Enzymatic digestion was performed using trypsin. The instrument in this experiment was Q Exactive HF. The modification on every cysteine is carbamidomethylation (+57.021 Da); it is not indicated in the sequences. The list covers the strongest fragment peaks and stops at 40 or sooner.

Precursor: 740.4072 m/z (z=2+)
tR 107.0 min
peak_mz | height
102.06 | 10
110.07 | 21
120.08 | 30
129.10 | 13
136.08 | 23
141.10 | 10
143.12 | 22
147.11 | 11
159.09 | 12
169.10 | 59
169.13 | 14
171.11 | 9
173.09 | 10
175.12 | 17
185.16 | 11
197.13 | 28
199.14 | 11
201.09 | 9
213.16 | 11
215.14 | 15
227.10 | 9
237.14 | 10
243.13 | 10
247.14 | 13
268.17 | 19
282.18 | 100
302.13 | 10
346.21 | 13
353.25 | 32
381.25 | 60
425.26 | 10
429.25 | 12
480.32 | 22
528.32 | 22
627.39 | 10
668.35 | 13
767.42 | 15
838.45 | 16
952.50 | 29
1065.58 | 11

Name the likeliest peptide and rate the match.
1. LTAEINAVNEHLR (high, 90%)

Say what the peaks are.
[(952.50, "y(8)"), (197.13, "b(2)-H2O"), (110.07, "imm H"), (268.17, "b(3)-H2O"), (175.12, "y(1)"), (838.45, "y(7)"), (767.42, "y(6)"), (215.14, "b(2)"), (668.35, "y(5)"), (1065.58, "y(9)"), (102.06, "imm E"), (425.26, "y(3)"), (302.13, "int TAE")]

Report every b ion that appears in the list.
b2.

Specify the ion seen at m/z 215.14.
Identity of m/z 215.14: b(2) - the first 2 residues (LT), charge 1+.

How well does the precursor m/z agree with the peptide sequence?
The computed m/z is 740.3993; the error is therefore +10.6 ppm.

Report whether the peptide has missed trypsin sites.
None.